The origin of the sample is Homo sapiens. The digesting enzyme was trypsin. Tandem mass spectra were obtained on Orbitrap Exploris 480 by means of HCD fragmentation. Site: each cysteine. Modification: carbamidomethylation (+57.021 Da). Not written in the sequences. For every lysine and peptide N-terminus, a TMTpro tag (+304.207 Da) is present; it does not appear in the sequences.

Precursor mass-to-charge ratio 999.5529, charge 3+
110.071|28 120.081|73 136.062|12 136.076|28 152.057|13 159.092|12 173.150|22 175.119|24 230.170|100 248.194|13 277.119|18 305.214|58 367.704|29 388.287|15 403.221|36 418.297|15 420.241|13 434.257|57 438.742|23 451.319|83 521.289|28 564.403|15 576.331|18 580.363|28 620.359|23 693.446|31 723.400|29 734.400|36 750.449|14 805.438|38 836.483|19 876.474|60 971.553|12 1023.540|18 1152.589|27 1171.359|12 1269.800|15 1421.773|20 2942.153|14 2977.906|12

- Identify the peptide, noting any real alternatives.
  ESVNAAFEMTLTEGSKLEK
Posterior probability: 99%
Other candidates: none in contention

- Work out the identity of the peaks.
  y1 (451.319), immonium F (120.081), b6 (876.474), cleaved tag (305.214), b1 (434.257), b5 (805.438), b4 (734.400), y3 (693.446), b2 (521.289), y2 (580.363), b8 (1152.589), b3 (620.359), b7 (1023.540), FE internal (277.119), y6 (1269.800), y8²⁺ (750.449)

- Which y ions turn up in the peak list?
  y1, y2, y3, y6 and y8.

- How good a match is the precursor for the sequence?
  theoretical_mz=999.5525; error=+0.4 ppm.

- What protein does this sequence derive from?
  Enoyl-CoA hydratase, mitochondrial (ECHS1, P30084), residues 242 to 260.

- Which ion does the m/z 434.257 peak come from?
  Assignment for m/z 434.257: b1, i.e. the first residue (E), charge 1+.